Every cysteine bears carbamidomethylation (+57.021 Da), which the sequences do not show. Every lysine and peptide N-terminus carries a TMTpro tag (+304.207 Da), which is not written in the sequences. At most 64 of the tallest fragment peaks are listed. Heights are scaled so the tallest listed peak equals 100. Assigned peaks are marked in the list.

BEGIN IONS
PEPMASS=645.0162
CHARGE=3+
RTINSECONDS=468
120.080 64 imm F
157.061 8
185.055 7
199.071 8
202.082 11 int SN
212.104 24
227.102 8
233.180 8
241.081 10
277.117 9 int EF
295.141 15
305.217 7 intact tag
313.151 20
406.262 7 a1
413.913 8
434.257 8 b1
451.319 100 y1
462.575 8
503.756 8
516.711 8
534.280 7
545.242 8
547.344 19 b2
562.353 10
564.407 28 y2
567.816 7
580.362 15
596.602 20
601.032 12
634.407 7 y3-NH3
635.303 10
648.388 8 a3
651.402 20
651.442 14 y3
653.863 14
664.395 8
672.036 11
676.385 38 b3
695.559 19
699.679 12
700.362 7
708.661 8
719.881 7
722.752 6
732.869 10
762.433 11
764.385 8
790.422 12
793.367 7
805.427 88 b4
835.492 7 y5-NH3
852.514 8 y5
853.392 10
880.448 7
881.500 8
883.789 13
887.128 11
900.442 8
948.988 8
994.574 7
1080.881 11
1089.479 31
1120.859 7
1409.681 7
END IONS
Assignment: EIEEFESNSLK, 99%
Molecular formula: C73[13C]14H139N15[15N]4O29
Theoretical neutral mass: 1932.0337 Da
Precursor mass error: -3.6 ppm
Explained intensity: 45%
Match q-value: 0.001
Taxon: Homo sapiens

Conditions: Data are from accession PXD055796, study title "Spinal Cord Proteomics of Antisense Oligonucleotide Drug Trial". Origin (species): Homo sapiens. Recorded for this sample: run type: fraction series; material: spinal cord tissue; extract: high-pH reversed-phase peptide fraction; fraction: 54. Enzyme: trypsin. These are HCD spectra acquired on Orbitrap Astral.